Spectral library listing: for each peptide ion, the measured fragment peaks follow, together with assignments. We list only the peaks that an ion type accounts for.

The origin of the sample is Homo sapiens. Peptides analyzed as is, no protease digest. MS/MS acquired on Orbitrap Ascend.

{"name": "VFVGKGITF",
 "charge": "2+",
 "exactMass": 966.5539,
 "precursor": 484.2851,
 "peakList": [[120.081,73,"immonium F"],[166.086,16,"y1"],[186.124,7,"internal-GK"],[219.149,93,"a2"],[247.144,27,"b2"],[267.134,8,"y2"],[272.161,2,"internal-GIT"],[285.193,5,"internal-VGK"],[342.213,5,"b7-18^2"],[356.229,6,"internal-GKGI"],[432.262,2,"internal-FVGK"],[565.336,6,"y5"],[588.349,2,"b6"],[604.345,2,"y6-18"],[622.356,40,"y6"],[673.437,2,"a7"],[701.436,4,"b7"],[703.414,14,"y7-18"],[721.425,100,"y7"],[802.482,5,"b8"],[868.494,25,"y8"]]}
Reliability: near certain

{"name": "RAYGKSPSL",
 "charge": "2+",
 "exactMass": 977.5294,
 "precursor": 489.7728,
 "peakList": [[136.076,1,"immonium Y"],[219.134,2,"y2"],[316.187,8,"y3"],[323.178,2,"b6-18^2"],[403.220,2,"y4"],[576.326,9,"b5"],[635.364,3,"a6"],[645.350,5,"b6-18"],[663.359,10,"b6"],[742.401,2,"b7-18"],[760.410,4,"b7"],[829.428,4,"b8-18"],[847.443,6,"b8"],[978.538,100,"prec"]]}
Reliability: very likely

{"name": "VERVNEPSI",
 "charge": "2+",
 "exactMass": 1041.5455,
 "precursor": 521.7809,
 "peakList": [[132.102,7,"y1"],[157.097,4,"internal-PS-28"],[185.092,7,"internal-PS"],[201.124,5,"a2"],[219.134,7,"y2"],[227.102,4,"internal-EP"],[229.119,3,"b2"],[298.176,4,"y3-18"],[316.187,24,"y3"],[341.146,4,"internal-NEP"],[364.190,3,"b6^2"],[385.220,4,"b3"],[484.287,3,"b4"],[598.332,14,"b5"],[699.379,20,"a6"],[710.345,7,"b6-17"],[727.374,100,"b6"],[814.450,5,"y7"],[824.429,14,"b7"],[883.463,5,"a8"],[893.446,42,"b8-18"],[911.460,41,"b8"],[943.485,4,"y8"]]}
Reliability: near certain